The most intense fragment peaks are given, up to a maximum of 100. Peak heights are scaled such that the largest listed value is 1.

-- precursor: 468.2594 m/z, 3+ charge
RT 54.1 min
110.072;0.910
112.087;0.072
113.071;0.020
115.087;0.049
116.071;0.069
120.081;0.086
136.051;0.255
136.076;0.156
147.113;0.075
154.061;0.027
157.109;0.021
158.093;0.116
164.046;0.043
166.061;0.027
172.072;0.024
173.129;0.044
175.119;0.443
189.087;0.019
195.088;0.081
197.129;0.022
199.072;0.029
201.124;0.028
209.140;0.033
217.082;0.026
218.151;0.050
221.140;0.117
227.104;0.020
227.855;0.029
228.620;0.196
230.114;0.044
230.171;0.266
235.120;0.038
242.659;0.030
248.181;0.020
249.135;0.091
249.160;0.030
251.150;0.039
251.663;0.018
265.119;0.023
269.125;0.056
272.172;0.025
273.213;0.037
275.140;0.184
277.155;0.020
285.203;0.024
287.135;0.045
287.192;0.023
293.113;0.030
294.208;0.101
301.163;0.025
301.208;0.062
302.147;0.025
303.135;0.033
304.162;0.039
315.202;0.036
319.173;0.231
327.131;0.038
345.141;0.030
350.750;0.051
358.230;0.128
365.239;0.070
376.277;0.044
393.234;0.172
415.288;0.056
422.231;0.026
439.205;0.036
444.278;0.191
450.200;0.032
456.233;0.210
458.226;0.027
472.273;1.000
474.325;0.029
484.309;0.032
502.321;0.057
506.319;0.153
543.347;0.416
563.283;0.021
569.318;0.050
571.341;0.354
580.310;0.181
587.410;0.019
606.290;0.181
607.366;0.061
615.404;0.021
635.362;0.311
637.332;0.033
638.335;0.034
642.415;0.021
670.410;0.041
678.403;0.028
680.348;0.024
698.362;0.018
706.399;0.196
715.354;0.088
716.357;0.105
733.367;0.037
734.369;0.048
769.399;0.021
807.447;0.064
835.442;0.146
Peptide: [TMT6plex]-YLEAQIHGSR, probability 0.99
Calculated monoisotopic mass: 1401.7568 Da | Error: -0.3 ppm | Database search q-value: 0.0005 | From protein: Cytokine-like nuclear factor N-PAC (Ndf, Q8T079) | Residues: 431-440 | Protein's organism: Drosophila melanogaster
Peak labels: [(110.07, "imm(H)"), (112.09, "imm(R-NH3)"), (136.08, "imm(Y)"), (157.11, "y1-H2O"), (158.09, "y1-NH3"), (175.12, "y1"), (228.62, "y4^2"), (230.17, "cleaved tag"), (301.16, "y3-H2O"), (302.15, "y3-NH3"), (319.17, "y3"), (365.24, "a1"), (393.23, "b1"), (439.21, "y4-NH3"), (456.23, "y4"), (506.32, "b2"), (569.32, "y5"), (607.37, "a3"), (635.36, "b3"), (678.40, "a4"), (680.35, "y6-NH3"), (706.40, "b4")]

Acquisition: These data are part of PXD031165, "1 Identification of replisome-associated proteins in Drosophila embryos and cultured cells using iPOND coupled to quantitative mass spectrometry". Organism: Drosophila melanogaster. Peptides were produced with trypsin as the protease. Method used for fragmentation: HCD.